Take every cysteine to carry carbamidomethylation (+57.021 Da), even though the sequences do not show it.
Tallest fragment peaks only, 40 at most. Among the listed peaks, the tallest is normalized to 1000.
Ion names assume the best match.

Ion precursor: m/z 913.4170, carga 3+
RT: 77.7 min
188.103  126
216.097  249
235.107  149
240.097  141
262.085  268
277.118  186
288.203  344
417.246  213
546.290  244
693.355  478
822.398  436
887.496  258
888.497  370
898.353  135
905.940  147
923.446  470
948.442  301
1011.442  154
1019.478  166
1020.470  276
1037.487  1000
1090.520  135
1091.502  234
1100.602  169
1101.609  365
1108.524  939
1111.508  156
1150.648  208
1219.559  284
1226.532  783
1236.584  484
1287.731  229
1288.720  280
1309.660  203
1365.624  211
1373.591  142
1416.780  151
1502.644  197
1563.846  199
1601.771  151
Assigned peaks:
188.10	a2
216.10	b2
277.12	internal-FE
288.20	y2
417.25	y3
546.29	y4
693.36	y5
822.40	y6
923.45	y7
948.44	b8
1019.48	y8-H2O
1020.47	y8-NH3
1037.49	y8
1090.52	y9-H2O
1091.50	y9-NH3
1108.52	y9
1111.51	b9
1219.56	y10-NH3
1226.53	b10
1236.58	y10
1365.62	y11
1373.59	b11
1502.64	b12
Matches:
#1 NTLKFDNDYDFEQANTEFEELR: 90%
Modifications: none
Chemical formula: C120H172N30O44
Precursor mass error: +5.4 ppm
Bond coverage: 14 of 21
Neutral mass: 2737.229 Da
Residues whose order the peaks leave open: N1-T2, L3-D8, L21-R22

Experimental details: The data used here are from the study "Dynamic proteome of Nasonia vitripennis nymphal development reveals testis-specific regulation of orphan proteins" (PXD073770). Sample origin: Nasonia vitripennis. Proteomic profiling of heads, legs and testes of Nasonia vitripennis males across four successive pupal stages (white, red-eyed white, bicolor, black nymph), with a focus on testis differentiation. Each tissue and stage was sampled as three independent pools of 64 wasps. Proteins were digested with trypsin. Instrument for these spectra: Q Exactive HF.